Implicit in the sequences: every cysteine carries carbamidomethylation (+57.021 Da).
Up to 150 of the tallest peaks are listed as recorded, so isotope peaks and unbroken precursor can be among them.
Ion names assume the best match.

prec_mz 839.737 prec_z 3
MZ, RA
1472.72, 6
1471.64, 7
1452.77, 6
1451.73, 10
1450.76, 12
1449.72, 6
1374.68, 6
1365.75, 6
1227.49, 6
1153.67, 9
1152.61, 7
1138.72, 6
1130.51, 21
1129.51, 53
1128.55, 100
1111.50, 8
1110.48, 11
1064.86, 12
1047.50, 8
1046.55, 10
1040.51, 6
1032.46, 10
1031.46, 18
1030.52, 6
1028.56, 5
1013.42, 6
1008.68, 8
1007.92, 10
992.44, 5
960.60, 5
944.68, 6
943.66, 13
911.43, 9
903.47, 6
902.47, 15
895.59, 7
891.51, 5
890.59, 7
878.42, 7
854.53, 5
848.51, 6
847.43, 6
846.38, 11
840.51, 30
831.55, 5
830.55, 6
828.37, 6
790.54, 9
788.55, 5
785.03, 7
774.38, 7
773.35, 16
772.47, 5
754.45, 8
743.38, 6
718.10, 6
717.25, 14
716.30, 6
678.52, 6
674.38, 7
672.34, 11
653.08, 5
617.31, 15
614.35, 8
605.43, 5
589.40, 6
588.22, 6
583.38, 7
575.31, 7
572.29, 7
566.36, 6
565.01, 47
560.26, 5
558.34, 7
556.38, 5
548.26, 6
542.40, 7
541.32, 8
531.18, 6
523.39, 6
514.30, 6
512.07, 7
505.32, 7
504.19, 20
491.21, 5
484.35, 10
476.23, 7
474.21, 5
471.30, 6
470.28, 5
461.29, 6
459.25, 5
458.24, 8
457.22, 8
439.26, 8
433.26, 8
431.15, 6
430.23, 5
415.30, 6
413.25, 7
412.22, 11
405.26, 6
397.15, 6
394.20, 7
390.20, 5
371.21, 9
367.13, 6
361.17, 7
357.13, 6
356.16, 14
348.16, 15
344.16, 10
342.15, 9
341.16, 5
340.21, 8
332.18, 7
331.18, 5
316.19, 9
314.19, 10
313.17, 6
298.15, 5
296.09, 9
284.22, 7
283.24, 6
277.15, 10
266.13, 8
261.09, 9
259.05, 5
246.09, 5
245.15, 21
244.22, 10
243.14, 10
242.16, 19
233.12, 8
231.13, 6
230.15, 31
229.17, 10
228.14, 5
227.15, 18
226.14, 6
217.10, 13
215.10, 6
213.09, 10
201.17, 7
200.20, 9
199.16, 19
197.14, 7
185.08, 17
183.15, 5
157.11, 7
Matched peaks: y2 +QK[+8.0142] 283.24; y3 +E 412.22; y4 +E 541.32; y5 +M 672.34; y6 +T 773.35; y7 +E 902.47; y8 +E 1031.46; y9 +P 1128.55; y9^2 565.01; y10 +V 1227.49; y11 +F 1374.68; y12 +P 1471.64; y17^2 1007.92; b2 +GV 157.11; b4 +FE 433.26; b5 +A 504.19; b6 +I 617.31; b10 1046.55; y2-17 266.13; y3-18 394.20; y8-18 1013.42; y9-18 1110.48; b10-18 1028.56; b5+i 505.32; y6+i 774.38; y7+i 903.47; y8+i 1032.46; b10+i 1047.50; y9+i 1129.51; y12+i 1472.72
Candidate: GVFEAIVDQSPFVPEETMEEQK[+8.0142]
Probability: 99%
Elemental formula: C105[13C]6H169N23[15N]2O39S | Theoretical neutral mass: 2516.1872 Da | Explained intensity: 32% | Protein's organism: Homo sapiens | Observed mass: 2516.189 Da | Order not fixed by the main ion series: G1-V2, F3-E4, V7-S10, Q21-K22

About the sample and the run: The sample is from Homo sapiens. Instrument of acquisition: Orbitrap Fusion. Fragments were measured at unit resolution, so match them within 0.5 m/z.